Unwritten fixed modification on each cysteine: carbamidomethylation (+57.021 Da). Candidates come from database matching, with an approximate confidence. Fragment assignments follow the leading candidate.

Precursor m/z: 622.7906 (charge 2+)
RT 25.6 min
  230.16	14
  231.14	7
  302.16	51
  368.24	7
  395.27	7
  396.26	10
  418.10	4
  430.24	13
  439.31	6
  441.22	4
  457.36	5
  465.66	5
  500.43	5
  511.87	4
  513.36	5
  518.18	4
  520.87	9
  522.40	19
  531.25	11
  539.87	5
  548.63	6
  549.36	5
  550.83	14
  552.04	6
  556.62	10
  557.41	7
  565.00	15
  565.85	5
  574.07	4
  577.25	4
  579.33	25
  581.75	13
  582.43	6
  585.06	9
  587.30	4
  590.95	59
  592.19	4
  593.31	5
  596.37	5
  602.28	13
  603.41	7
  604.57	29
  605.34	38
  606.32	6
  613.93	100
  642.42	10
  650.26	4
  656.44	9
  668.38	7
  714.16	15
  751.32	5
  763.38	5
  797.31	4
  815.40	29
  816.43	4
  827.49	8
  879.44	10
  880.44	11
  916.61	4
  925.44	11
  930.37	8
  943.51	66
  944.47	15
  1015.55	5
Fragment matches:
302.16	y2
531.25	y4
668.38	y5
815.40	y6
930.37	y7
522.40	y8++
550.83	y9++
577.25	b6
714.16	b7
943.51	b9
520.87	b10++
650.26	y5-H2O
925.44	b9-H2O
430.24	y3 or b5
613.93	precursor-H2O++
816.43	y6 iso1
944.47	b9 iso1
Match: GSGLDM[Oxidation]HTKPW (prob. 0.99)
Chemical formula: C54H81N15O17S | Calculated mass: 1243.5656 Da | Explained intensity: 46% | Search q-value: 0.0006 | Precursor neutral mass: 1243.567 Da

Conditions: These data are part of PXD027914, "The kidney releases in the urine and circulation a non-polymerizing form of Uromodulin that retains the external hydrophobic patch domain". Sample origin: Homo sapiens. The sample: method: Orbitrap Fusion Lumos, chymotrypsin digest, CID. Proteolytic enzyme: chymotrypsin. Ion dissociation was performed by CID. Low-resolution MS/MS; allow 0.5 m/z on fragment masses.